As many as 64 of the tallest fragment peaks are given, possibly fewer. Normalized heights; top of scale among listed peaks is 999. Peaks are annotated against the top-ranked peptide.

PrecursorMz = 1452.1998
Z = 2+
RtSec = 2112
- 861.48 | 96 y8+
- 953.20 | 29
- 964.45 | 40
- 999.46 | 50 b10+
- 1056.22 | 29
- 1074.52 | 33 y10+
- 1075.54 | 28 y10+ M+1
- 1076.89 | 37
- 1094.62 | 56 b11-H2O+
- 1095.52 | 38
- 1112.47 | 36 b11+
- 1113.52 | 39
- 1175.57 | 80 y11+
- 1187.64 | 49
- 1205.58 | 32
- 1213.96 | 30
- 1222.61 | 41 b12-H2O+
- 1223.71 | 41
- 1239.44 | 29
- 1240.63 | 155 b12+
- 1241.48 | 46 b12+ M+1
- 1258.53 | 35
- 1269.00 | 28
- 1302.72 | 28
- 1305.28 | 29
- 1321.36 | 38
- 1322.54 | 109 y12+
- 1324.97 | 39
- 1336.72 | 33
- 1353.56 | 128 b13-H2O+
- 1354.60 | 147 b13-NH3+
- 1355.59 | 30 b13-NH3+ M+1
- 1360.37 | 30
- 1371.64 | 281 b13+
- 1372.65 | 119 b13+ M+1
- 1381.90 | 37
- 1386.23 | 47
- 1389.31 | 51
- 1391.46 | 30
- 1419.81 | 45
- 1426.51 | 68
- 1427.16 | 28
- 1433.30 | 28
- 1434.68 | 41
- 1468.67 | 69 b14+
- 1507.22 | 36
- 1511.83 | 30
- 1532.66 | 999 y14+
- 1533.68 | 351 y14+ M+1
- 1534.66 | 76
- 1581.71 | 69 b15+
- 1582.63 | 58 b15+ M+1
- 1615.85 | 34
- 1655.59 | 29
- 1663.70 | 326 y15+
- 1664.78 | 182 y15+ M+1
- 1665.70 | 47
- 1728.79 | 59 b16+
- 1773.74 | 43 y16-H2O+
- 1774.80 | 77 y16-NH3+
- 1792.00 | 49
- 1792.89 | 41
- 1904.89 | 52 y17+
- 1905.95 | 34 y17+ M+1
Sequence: LAALGQNDTDLQMPIM(+15.99)TNVGDEAWGVK - 0.90
PTMs: oxidation on M16 | Elemental formula: C124H199N33O43S2 | Calculated monoisotopic mass: 2902.3841 Da | Explained intensity: 73% | Cleavages seen: 9 of 26 | Source protein: Acetyl-CoA decarbonylase/synthase complex subunit delta (acsD, A0AAC9QTQ6) | Taxon: Eubacterium limosum

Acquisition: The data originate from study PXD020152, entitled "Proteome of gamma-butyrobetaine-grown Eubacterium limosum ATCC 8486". Sample origin: Eubacterium limosum. Conditions of this sample: strain: ATCC 8486; genome: CP019962.1; material: cells; treatment: gamma-butyrobetaine as growth substrate; dose: 50 mM; medium: defined anaerobic low salt medium. Digested with trypsin. Mass spectrometer used: Orbitrap Fusion. The fragment scans are low resolution (about ±0.5 m/z).